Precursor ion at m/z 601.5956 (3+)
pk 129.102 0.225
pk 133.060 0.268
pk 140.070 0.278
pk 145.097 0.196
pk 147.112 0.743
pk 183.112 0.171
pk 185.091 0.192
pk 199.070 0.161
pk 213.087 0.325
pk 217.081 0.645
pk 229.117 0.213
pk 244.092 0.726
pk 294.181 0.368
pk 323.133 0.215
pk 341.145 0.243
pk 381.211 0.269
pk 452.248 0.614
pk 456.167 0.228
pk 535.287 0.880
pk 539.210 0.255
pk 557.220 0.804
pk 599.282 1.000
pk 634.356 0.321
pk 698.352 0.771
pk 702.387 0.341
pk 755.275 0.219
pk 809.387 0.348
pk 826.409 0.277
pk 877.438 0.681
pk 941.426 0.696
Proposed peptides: {"ETQDTDTADQVM[Oxidation]ASFK": "99%"}
Formula: C73H115N19O32S
Monoisotopic mass: 1801.7676 Da
Error: -1.5 ppm
Share of listed intensity explained: 81%
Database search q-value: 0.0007
Neutral mass: 1801.765 Da
Identified fragments: 129.102 -> y1-H2O+, 147.112 -> y1+, 199.070 -> internal DT-H2O, 213.087 -> b2-H2O+, 217.081 -> internal DT, 244.092 -> internal QD, 294.181 -> y2+, 341.145 -> b3-H2O+, 381.211 -> y3+, 452.248 -> y4+, 456.167 -> b4-H2O+, 535.287 -> y5-CH4SO+, 557.220 -> b5-H2O+, 599.282 -> y5+, 634.356 -> y6-CH4SO+, 698.352 -> y6+, 809.387 -> y7-NH3+, 826.409 -> y7+, 877.438 -> y8-CH4SO+, 941.426 -> y8+

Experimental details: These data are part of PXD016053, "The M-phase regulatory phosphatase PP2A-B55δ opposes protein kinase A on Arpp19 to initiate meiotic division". Organism: Xenopus laevis. Cleaved with trypsin. Which instrument? Q Exactive Plus.